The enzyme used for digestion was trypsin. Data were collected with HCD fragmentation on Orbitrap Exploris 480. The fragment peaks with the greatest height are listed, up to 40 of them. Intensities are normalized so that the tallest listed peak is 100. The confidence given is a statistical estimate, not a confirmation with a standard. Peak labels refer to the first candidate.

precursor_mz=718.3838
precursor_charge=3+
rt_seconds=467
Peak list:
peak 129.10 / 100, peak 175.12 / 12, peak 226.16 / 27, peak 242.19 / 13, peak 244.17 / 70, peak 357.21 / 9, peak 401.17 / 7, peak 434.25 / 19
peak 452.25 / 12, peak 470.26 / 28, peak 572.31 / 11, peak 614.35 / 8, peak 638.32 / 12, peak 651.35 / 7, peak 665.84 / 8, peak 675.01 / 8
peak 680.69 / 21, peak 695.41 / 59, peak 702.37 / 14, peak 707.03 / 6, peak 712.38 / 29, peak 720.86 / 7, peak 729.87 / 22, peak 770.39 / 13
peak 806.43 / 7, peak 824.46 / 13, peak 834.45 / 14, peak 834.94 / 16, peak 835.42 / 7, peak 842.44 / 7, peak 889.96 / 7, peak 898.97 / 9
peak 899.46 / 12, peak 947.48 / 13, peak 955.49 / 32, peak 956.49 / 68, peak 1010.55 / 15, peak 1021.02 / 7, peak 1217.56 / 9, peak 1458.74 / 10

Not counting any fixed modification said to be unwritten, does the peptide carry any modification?
No, there is none to report.

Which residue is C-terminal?
Residue: lysine (K).

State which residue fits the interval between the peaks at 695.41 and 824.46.
Delta = 129.05; match: glutamate (E) (residue mass 129.04).

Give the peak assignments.
y_2 at 244.17 | y_4 at 470.26 | y_6 at 695.41 | y_7 at 824.46 | y_8 at 1010.55 | y_13++ at 770.39 | y_14++ at 834.45 | y_15++ at 898.97 | y_16++ at 956.49 | y_17+++ at 680.69 | b_2 at 242.19 | b_3 at 357.21 | b_5 at 614.35 | b_10++ at 572.31 | b_12 at 1458.74 | b_12++ at 729.87 | b_14++ at 842.44 | b_16++ at 955.49 | y_1-H2O at 129.10 | y_2-H2O at 226.16 | y_4-H2O at 452.25 | y_15-H2O++ at 889.96 | y_16-H2O++ at 947.48 | b_12-H2O++ at 720.86 | precursor-H2O+++ at 712.38 | y_15++ isotope at 899.46

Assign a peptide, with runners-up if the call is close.
* LKDEKGKDQTWEPKPEPK - 0.99